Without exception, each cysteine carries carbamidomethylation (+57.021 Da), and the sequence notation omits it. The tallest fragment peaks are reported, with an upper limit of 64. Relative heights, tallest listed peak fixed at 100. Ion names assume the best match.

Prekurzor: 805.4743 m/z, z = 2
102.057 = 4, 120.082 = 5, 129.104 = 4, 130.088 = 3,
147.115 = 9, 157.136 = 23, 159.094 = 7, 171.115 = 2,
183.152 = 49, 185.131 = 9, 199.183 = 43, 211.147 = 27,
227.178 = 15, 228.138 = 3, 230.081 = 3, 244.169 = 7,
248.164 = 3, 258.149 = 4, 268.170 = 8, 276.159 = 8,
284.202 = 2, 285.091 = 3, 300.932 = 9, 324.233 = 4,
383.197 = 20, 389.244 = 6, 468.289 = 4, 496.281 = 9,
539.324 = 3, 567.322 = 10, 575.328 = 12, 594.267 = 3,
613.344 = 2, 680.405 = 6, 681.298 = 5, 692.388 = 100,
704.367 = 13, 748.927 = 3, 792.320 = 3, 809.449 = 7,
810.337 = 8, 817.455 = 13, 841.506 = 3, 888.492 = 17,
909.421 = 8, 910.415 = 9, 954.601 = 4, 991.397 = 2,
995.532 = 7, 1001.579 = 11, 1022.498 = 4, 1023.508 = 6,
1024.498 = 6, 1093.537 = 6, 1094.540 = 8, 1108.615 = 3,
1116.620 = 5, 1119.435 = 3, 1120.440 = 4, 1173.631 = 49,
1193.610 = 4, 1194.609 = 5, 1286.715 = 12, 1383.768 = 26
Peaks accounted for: 102.057 is E immonium, 129.104 is y1-H2O, 130.088 is y1-NH3, 147.115 is y1, 157.136 is internal LA-CO, 159.094 is W immonium, 171.115 is internal LG, 183.152 is internal IP-CO, 185.131 is internal LA, 199.183 is a2, 211.147 is internal IP, 227.178 is b2, 258.149 is y2-H2O, 268.170 is internal PLG, 276.159 is y2, 324.233 is b3, 383.197 is internal PLGD, 389.244 is y3, 496.281 is internal PLGDL, 567.322 is internal PLGDLA, 575.328 is y4, 692.388 is y12++, 704.367 is y5, 748.927 is y13++, 817.455 is y6, 888.492 is y7, 1001.579 is y8, 1173.631 is y10, 1286.715 is y11, 1383.768 is y12
Possible sequences:
#1 IIPLGDLAIEWIEK | almost certain
PTMs: none
Calculated mass: 1608.9127 Da
Intensity explained: 76%
Observed mass: 1608.934 Da
Order not fixed by the main ion series: G5-D6

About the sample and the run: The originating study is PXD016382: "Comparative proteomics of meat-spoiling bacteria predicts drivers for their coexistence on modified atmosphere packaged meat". Conditions of this sample: material: bacterial cells; medium: meat simulation medium; time: exponential growth phase. Enzymatic digestion was performed using trypsin. How were the spectra acquired? On Q Exactive HF-X, using HCD.